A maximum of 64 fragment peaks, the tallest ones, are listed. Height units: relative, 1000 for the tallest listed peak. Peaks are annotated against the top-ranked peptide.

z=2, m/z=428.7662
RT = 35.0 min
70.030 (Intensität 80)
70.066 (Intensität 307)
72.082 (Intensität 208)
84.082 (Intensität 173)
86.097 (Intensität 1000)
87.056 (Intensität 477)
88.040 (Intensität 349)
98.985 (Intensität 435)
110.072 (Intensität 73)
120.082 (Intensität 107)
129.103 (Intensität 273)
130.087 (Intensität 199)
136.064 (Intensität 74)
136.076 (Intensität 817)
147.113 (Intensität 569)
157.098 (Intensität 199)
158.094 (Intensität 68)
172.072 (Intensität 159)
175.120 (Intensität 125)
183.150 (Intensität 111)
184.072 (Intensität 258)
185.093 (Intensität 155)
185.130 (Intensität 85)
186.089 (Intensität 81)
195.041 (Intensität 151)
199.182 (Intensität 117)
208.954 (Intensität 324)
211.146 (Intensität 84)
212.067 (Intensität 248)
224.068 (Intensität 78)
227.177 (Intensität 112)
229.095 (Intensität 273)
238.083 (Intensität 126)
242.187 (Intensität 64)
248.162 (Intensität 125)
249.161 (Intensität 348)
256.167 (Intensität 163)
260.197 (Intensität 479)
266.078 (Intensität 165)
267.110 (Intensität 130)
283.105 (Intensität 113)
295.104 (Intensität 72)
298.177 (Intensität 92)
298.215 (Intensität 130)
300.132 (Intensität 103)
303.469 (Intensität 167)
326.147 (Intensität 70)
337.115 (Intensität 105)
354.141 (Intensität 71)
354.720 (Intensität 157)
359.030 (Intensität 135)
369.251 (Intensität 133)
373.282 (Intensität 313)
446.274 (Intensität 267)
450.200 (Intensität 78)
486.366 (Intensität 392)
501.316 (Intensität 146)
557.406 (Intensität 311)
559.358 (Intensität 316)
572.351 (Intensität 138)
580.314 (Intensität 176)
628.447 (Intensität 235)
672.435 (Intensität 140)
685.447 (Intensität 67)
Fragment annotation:
y1	147.113
y2	260.197
y3	373.282
y4	486.366
y5	557.406
y6	628.447
b2	229.095
b3	300.132
y1-18	129.103
y1-17	130.087
y2-18	242.187
b2-17	212.067
b3-17	283.105
b4-17	354.141
b6-17	580.314
a1	87.056
int. AAL	256.167
int. ALI	298.215
int. AALI	369.251
imm(K-17)	84.082
imm(L/I)	86.097
Best hit: NNAALILK [99%]
Monoisotopic mass: 855.5178 Da | Bonds covered: 6 of 7 | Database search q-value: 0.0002 | Protein match: Glia maturation factor (GMF, Q9VJL6) | Position in protein: 27-34 | Order taken from the database: none

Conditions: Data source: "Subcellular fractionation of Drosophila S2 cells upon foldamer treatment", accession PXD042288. The sample originates from Drosophila melanogaster. Sample details: material: cultured cells; medium: Schneider's Drosophila medium; time: 48 h. The peptides result from digestion with trypsin. Acquired on Q Exactive HF with HCD.